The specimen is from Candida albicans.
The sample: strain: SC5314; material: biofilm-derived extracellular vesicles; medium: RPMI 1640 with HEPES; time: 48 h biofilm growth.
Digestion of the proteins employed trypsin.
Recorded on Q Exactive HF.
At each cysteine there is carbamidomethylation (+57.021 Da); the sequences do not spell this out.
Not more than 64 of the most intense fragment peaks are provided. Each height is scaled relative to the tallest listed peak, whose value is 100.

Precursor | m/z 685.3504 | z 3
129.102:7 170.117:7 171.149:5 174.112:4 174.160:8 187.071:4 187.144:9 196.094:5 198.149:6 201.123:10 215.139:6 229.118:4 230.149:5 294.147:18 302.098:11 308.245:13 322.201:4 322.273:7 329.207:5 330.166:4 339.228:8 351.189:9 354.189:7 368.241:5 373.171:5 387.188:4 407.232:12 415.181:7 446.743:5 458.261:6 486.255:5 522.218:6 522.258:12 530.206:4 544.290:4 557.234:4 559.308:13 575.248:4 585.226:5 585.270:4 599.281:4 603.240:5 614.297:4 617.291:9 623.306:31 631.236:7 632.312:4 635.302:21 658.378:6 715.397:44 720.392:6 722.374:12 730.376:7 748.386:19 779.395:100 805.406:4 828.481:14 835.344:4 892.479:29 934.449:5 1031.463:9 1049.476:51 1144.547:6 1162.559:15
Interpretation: ITGFTDIGEDILGVTDIM(+15.99)K
Chance of being right: 99%
Other possibilities: none close
Modifications: oxidation on M18; Formula: C90H148N20O32S; Bond coverage: 13 of 18; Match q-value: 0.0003; Source protein: Glyoxalase 3 (GLX3, Q5AF03); Protein's organism: Candida albicans
Ions assigned:
129.102 7 y1-H2O+
170.117 7 ?
171.149 5 ?
174.112 4 ?
174.160 8 ?
187.071 4 int(GE)
187.144 9 a2+
196.094 5 ?
198.149 6 ?
201.123 10 int(VT)
215.139 6 b2+
229.118 4 int(DI)
230.149 5 y2-CH4SO+
294.147 18 y2+
302.098 11 int(GED)
308.245 13 ?
322.201 4 ?
322.273 7 ?
329.207 5 ?
330.166 4 int(TDI)
339.228 8 ?
351.189 9 ?
354.189 7 ?
368.241 5 ?
373.171 5 int(GVTD)
387.188 4 int(TDIG)
407.232 12 y3+
415.181 7 int(DIGE)
446.743 5 y8++
458.261 6 y4-CH4SO+
486.255 5 ?
522.218 6 ?
522.258 12 y4+
530.206 4 ?
544.290 4 ?
557.234 4 ?
559.308 13 y5-CH4SO+
575.248 4 ?
585.226 5 ?
585.270 4 ?
599.281 4 ?
603.240 5 ?
614.297 4 ?
617.291 9 b6-H2O+
623.306 31 y5+
631.236 7 ?
632.312 4 ?
635.302 21 b6+
658.378 6 y6-CH4SO+
715.397 44 y7-CH4SO+
720.392 6 a7+
722.374 12 y6+
730.376 7 b7-H2O+
748.386 19 b7+
779.395 100 y7+
805.406 4 b8+
828.481 14 y8-CH4SO+
835.344 4 ?
892.479 29 y8+
934.449 5 b9+
1031.463 9 b10-H2O+
1049.476 51 b10+
1144.547 6 b11-H2O+
1162.559 15 b11+